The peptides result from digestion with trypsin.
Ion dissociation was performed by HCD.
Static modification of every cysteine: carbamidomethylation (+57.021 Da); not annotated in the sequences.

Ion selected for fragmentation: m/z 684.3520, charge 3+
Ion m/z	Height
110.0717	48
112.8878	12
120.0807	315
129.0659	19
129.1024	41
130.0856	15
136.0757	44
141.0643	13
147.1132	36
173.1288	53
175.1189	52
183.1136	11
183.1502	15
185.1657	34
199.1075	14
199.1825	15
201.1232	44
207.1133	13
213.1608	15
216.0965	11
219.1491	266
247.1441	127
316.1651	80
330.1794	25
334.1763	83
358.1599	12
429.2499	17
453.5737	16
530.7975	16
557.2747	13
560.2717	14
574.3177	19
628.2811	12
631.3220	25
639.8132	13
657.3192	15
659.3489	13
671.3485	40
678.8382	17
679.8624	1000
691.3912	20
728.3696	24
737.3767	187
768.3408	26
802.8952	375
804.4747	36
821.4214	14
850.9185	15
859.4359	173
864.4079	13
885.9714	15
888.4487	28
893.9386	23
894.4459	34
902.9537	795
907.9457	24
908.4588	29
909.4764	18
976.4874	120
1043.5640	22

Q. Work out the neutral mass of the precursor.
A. 2050.034 Da; that is (m/z − 1.00728) times 3.

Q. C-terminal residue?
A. R (arginine).

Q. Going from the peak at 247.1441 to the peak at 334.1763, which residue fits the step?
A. gap=87.0322; residue=serine (S); residue mass=87.0320

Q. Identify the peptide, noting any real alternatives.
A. VFSLMDPNSPERVAFVSR
Assignment confidence: secure

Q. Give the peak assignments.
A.
| m/z | ion |
|---|---|
| 175.1189 | y1 |
| 530.7975 | y9^2 |
| 574.3177 | y10^2 |
| 679.8624 | y12^2 |
| 737.3767 | y13^2 |
| 802.8952 | y14^2 |
| 859.4359 | y15^2 |
| 902.9537 | y16^2 |
| 976.4874 | y17^2 |
| 247.1441 | b2 |
| 334.1763 | b3 |
| 1043.5640 | y9-NH3 |
| 671.3485 | y12-NH3^2 |
| 728.3696 | y13-H2O^2 |
| 850.9185 | y15-NH3^2 |
| 894.4459 | y16-NH3^2 |
| 316.1651 | b3-H2O |
| 429.2499 | b4-H2O |
| 219.1491 | a2 |
| 173.1288 | int SL-CO |
| 183.1136 | int SL-H2O |
| 201.1232 | int SL |
| 120.0807 | imm(F) |